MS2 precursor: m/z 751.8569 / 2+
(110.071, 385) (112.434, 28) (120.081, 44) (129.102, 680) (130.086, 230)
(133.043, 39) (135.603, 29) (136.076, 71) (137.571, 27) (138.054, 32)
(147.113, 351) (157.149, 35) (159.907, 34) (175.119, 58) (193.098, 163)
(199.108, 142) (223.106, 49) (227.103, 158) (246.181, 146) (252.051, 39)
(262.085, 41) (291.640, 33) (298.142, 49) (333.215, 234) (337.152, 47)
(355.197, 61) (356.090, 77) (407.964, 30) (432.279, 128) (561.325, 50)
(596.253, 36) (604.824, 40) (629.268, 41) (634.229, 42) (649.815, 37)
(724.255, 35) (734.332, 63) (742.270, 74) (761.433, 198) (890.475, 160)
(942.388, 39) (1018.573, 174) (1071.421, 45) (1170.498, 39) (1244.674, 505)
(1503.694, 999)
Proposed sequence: C(+39.99)DPEKETVEVSVK
Estimated probability: 75%
Competing matches: another sequence or form, 25%
Measured neutral mass: 1501.699 Da
Fragment ions:
129.10 → y1-18
130.09 → y1-17
147.11 → y1
199.11 → internal PE-28
227.10 → internal PE
246.18 → y2
333.22 → y3
355.20 → internal PEK
356.09 → b3
432.28 → y4
561.33 → y5
629.27 → b11^2+
724.26 → b6-18
742.27 → b6
761.43 → y7
890.48 → y8
942.39 → b8
1018.57 → y9
1071.42 → b9
1170.50 → b10
1244.67 → y11

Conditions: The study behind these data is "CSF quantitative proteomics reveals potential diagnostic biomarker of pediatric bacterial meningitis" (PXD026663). The analysed material came from Homo sapiens. Sample details: material: cerebrospinal fluid. The proteins were cleaved with trypsin. Spectrometer: Q Exactive. Charge deconvolution was applied to those fragments whose charge was readable.